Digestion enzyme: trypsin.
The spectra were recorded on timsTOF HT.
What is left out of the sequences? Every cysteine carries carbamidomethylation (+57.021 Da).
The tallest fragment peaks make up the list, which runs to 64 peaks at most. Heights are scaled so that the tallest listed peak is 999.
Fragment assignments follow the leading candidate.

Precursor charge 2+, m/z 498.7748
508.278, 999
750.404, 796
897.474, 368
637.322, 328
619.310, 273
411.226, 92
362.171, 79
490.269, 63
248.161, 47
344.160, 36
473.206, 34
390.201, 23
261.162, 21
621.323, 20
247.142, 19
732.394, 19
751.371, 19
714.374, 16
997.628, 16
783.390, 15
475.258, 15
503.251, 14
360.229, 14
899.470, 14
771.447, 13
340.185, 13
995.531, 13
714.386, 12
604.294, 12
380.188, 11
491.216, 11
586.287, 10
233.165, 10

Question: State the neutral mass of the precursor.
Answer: Evaluating 2 × (m/z − 1.00728) gives 995.535 Da.

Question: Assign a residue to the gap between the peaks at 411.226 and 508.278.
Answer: They sit 97.052 apart, and that matches proline (P) (residue mass 97.053).

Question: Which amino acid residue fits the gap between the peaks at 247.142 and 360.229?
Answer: That is a gap of 113.087, so it matches leucine or isoleucine (L/I) (residue mass 113.084).

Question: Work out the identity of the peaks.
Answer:
- y2, 248.161
- y3, 411.226
- y4, 508.278
- y5, 637.322
- y6, 750.404
- y7, 897.474
- b2, 247.142
- b3, 360.229
- y4-H2O, 490.269
- y5-H2O, 619.310
- y6-H2O, 732.394
- FI-CO internal, 233.165
- FI internal, 261.162
- IEP internal, 340.185
- PYT-H2O internal, 344.160
- PYT internal, 362.171
- FIE internal, 390.201
- EPYT internal, 491.216
- IEPY internal, 503.251

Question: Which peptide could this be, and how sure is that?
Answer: VFIEPYTK (prob. 0.99)

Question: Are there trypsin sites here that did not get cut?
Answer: Count: 0.

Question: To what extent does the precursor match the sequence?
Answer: The deviation from the calculated m/z of 498.7737 is +2.3 ppm.

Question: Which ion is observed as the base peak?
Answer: Ion: y4. m/z: 508.278. Corresponds to the last 4 residues (PYTK), charge 1+.